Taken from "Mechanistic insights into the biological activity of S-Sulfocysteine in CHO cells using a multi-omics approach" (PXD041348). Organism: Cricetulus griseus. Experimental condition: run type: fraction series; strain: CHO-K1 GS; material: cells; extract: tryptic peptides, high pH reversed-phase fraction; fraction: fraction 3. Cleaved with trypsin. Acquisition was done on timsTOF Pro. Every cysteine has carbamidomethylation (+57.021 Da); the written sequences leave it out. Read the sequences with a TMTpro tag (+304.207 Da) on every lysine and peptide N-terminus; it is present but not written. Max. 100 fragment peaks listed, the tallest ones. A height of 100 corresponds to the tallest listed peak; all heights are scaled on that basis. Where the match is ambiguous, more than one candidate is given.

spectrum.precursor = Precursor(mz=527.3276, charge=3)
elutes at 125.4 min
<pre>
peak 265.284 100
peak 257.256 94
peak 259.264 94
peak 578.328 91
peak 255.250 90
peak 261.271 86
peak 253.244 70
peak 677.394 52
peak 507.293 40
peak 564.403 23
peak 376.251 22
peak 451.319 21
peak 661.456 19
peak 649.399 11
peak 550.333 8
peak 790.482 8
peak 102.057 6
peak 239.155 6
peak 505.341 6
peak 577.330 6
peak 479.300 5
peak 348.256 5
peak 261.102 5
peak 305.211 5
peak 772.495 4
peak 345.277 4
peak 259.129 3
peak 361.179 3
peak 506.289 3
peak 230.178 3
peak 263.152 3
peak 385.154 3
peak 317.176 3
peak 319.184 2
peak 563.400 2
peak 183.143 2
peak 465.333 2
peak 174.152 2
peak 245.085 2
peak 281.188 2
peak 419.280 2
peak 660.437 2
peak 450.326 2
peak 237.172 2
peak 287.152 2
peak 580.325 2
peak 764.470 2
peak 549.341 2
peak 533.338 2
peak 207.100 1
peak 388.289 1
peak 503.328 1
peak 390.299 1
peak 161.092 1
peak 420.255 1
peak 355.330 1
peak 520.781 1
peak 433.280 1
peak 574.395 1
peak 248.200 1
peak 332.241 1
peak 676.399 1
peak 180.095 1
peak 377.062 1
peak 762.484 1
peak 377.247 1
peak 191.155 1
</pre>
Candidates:
* AMAVLEPLK: near certain, 99%
Mods: only the fixed ones
Formula: C60[13C]14H128N12[15N]4O18S
Error: -3.5 ppm
Bonds covered: 8 of 8
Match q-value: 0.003
Order not fixed by the main ion series: none
Ions assigned: a1+ = 348.26 | b1+ = 376.25 | y1+ = 451.32 | a2+ = 479.30 | b2+ = 507.29 | a3+ = 550.33 | y2+ = 564.40 | b3+ = 578.33 | a4+ = 649.40 | y3+ = 661.46 | b4+ = 677.39 | a5+ = 762.48 | y4-H2O+ = 772.50 | b5+ = 790.48